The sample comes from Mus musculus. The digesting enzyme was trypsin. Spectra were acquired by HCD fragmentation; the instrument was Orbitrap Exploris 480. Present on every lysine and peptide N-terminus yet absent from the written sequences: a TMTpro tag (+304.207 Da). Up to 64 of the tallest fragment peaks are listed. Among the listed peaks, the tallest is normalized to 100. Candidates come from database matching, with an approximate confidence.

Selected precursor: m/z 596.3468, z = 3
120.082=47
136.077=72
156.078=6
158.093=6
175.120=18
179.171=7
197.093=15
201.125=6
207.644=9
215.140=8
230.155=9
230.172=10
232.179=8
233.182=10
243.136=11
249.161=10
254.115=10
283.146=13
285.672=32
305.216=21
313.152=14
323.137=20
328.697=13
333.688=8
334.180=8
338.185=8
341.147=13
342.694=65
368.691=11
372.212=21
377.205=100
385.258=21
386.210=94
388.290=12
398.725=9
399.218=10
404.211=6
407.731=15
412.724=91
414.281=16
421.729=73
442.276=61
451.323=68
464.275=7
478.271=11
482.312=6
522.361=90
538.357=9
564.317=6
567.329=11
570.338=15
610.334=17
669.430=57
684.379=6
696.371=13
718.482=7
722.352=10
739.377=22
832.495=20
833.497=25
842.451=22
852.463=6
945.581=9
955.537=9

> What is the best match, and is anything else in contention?
HQNSALYFAK (prob. 99%)

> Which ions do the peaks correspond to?
y1 at 451.323, y2 at 522.361, y3 at 669.430, y4 at 832.495, y5 at 945.581, b1 at 442.276, b2 at 570.338, b2(2+) at 285.672, b3 at 684.379, b3(2+) at 342.694, b4(2+) at 386.210, b5 at 842.451, b5(2+) at 421.729, b6 at 955.537, b6(2+) at 478.271, b3-H2O(2+) at 333.688, b3-NH3(2+) at 334.180, b4-H2O(2+) at 377.205, b5-H2O(2+) at 412.724, a1 at 414.281, imm F at 120.082, imm Y at 136.077, whole tag at 305.216

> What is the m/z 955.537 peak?
The peak at m/z 955.537 belongs to b6, i.e. the first 6 residues (HQNSAL), charge 1+.

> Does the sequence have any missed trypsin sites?
It has none.

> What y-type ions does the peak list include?
y1, y2, y3, y4 and y5.